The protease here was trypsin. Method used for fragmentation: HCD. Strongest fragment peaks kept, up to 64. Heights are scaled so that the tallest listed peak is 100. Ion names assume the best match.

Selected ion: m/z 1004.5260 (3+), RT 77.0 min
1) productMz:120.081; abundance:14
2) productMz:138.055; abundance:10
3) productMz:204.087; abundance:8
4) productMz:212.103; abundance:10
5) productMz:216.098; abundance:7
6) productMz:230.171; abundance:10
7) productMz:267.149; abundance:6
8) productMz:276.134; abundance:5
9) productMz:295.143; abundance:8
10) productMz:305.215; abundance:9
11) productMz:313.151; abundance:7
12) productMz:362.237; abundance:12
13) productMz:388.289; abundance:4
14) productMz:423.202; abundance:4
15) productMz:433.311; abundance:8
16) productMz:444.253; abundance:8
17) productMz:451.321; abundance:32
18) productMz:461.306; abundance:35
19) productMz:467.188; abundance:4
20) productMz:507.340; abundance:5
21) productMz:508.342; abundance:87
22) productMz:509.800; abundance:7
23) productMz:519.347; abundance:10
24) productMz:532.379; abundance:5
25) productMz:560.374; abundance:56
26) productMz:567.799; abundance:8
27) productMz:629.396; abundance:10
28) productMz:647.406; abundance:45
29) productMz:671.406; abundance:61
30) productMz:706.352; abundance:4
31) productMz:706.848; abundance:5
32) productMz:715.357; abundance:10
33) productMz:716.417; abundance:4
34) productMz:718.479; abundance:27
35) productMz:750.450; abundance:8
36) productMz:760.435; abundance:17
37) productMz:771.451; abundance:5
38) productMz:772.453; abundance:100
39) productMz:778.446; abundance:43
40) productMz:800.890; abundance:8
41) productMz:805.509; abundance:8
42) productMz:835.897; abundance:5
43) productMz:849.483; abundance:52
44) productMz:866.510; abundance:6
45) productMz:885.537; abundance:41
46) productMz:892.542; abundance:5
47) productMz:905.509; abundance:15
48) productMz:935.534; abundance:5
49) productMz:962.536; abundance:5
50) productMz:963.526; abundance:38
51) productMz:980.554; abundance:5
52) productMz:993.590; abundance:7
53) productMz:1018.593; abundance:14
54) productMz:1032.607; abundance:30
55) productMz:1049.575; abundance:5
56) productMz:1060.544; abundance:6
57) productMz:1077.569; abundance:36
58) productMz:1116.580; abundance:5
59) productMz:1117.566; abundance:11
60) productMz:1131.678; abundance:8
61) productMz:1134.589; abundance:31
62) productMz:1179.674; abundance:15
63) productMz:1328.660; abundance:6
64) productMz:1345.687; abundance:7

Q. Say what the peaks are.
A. y1 451.321 | y2 508.342 | y3 671.406 | y4 772.453 | y5 885.537 | y6 1032.607 | y7 1179.674 | y18^2 1117.566 | b1 362.237 | b2 461.306 | b3 560.374 | b4 647.406 | b5 778.446 | b6 849.483 | b7 963.526 | b8 1077.569 | b9 1134.589 | b11 1345.687 | b4-H2O 629.396 | b5-H2O 760.435 | b8-NH3 1060.544 | b9-H2O 1116.580 | b11-NH3 1328.660 | a2 433.311 | a3 532.379 | a5 750.450 | a7 935.534 | a8 1049.575 | internal-PN 212.103 | internal-NT 216.098 | internal-FF-CO 267.149 | internal-QF 276.134 | internal-FF 295.143 | internal-PNT 313.151 | internal-QFF 423.202 | immonium F 120.081 | whole tag 305.215

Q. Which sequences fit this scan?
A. (tmtpro)-GVVSMANNGPNTNGSQFFITYGK(tmtpro)
Posterior probability: 99%

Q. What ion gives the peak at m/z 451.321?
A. That's y1 at m/z 451.321, in other words the last residue (K), charge 1+.